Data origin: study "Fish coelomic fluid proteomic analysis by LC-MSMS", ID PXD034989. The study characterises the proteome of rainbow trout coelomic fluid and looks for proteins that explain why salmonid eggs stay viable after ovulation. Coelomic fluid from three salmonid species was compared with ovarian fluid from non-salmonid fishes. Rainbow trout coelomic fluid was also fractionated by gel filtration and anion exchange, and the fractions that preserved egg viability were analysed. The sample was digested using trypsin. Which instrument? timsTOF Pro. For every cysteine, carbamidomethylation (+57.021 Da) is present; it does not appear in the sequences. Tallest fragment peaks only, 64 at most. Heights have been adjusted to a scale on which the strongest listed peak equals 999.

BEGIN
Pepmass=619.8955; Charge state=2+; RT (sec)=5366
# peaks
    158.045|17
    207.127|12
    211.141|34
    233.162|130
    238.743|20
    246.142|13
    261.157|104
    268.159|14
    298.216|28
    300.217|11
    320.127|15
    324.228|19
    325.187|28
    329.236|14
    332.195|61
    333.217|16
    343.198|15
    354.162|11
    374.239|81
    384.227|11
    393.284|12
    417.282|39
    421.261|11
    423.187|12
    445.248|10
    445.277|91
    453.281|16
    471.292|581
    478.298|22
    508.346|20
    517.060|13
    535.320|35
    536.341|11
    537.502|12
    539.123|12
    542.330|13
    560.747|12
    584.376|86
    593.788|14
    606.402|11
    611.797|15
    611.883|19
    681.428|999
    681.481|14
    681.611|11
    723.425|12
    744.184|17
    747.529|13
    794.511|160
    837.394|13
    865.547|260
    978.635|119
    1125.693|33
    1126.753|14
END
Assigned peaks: 211.141: internal IP; 233.162: a2; 261.157: b2; 324.228: internal IPL; 325.187: internal PLGG; 332.195: internal FIA; 374.239: b3; 417.282: a4; 445.277: b4; 471.292: y5; 478.298: internal PLPLG; 535.320: internal PLPLGG; 584.376: y6; 681.428: y7; 794.511: y8; 865.547: b8; 978.635: b9; 1125.693: y11
Putative peptide: IFIAIPLPLGGK
Match probability: 0.99
Close rivals: none close
Modifications: none | Precursor error: -2.7 ppm | Intensity explained: 85% | Bonds covered: 9 of 11 | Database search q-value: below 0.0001 | Observed mass: 1237.776 Da | Order not shown by the fragments: G10-K12